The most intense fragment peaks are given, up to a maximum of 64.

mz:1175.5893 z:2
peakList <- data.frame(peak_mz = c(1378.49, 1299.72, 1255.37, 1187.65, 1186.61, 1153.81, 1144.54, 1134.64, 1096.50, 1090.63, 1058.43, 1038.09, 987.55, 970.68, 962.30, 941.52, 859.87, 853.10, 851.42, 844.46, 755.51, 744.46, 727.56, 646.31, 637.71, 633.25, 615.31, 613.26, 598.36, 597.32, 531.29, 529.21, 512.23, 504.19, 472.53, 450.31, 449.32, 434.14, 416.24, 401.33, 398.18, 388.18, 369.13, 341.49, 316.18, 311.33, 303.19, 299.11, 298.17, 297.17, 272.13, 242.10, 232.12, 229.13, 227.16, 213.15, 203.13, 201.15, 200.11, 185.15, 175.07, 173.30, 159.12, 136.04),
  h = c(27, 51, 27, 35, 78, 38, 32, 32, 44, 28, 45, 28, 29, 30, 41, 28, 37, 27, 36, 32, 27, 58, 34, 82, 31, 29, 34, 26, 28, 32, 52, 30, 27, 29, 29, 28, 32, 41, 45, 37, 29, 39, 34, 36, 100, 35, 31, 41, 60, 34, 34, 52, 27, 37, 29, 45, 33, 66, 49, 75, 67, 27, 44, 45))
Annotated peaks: y2 = 303.19; y3 = 450.31; y4 = 597.32; y5 = 744.46; y7 = 987.55; y8 = 1058.43; y9 = 1186.61; y10 = 1299.72; b2 = 229.13; b3 = 316.18; b3-H2O = 298.17; a2 = 201.15; a8 = 851.42; immonium Y = 136.04; y9 iso1 = 1187.65
Call: IDSLYEGTTAIQAQDFFFRK
Estimated confidence: 0.99
Mods: none; Molecular formula: C108H160N26O33; Backbone bonds with an ion: 10 of 19; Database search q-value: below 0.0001; From protein: Broad-specificity linear acyl-CoA dehydrogenase FadE5 (fadE5, Q3L887); Location: 442-461; Species: Mycolicibacterium smegmatis; Neutral mass: 2349.164 Da

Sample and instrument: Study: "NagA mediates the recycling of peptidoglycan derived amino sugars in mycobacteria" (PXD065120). In terms of species, the sample is from Mycolicibacterium smegmatis. Experimental condition: material: whole cells; medium: Middlebrook 7H9; time: mid-exponential phase (OD600 0.8); genotype: nagA deletion mutant. Digestion protease: trypsin. Data acquired on Orbitrap Fusion. Expect fragment mass errors of up to 0.5 m/z.